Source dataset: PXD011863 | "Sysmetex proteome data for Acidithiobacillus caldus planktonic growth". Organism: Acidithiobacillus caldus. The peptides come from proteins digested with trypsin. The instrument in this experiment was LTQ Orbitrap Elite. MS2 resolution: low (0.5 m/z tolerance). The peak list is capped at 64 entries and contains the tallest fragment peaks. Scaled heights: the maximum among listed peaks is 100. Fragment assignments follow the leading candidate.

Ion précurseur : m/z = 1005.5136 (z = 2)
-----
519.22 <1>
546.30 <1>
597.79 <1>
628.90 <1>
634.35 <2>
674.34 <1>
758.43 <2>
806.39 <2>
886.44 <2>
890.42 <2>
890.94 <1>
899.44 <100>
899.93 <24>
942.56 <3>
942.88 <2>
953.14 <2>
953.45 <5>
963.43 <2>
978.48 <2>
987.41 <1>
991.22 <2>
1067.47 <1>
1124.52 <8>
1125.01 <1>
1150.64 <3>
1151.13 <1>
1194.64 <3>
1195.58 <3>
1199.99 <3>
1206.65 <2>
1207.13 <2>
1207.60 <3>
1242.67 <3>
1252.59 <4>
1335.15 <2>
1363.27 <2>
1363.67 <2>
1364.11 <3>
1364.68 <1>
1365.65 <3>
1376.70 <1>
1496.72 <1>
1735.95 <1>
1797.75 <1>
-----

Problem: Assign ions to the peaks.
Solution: 806.39 y(7), 953.45 y(8) +F, 1124.52 y(11) +GGG, 1252.59 y(12) +Q, 1365.65 y(13) +I, 899.44 y(17)++, 758.43 b(7), 886.44 b(8) +Q, 1376.70 b(14)

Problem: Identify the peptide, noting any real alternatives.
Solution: {"VIPGFMIQGGGFTADMIQK": 0.99}